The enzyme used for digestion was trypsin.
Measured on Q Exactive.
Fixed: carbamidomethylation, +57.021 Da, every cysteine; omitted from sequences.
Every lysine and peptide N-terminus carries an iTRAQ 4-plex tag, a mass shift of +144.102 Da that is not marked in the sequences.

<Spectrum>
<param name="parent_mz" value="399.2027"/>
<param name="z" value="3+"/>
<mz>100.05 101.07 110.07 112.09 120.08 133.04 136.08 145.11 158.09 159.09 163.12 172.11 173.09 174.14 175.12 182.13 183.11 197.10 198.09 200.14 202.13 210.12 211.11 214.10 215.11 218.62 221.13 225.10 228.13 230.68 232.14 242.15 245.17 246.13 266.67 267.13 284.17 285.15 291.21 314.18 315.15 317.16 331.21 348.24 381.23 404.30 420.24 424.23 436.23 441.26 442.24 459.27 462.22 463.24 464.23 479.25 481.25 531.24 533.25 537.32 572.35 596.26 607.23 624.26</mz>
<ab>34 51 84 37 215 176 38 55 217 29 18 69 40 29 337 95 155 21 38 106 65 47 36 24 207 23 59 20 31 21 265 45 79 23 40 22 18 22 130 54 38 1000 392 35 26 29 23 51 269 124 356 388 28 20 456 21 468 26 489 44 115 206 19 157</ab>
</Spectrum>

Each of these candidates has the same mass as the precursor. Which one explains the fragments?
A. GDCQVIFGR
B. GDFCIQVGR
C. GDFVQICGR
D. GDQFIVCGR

Option B. b and y ions with a match: 4 for A, 9 for B, 5 for C and 5 for D.

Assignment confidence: 0.99
Labelled peaks: 101.07: immonium Q, 112.09: immonium R-NH3, 120.08: immonium F, 133.04: immonium C(cam), 145.11: whole tag, 158.09: y1-NH3, 174.14: a1, 175.12: y1, 200.14: int. QV-CO, 202.13: b1, 215.11: y2-NH3, 228.13: int. QV, 232.14: y2, 242.15: int. IQ, 285.15: int. QVG, 314.18: y3-NH3, 317.16: b2, 331.21: y3, 436.23: a3, 441.26: y4-H2O, 442.24: y4-NH3, 459.27: y4, 464.23: b3, 572.35: y5, 596.26: a4, 624.26: b4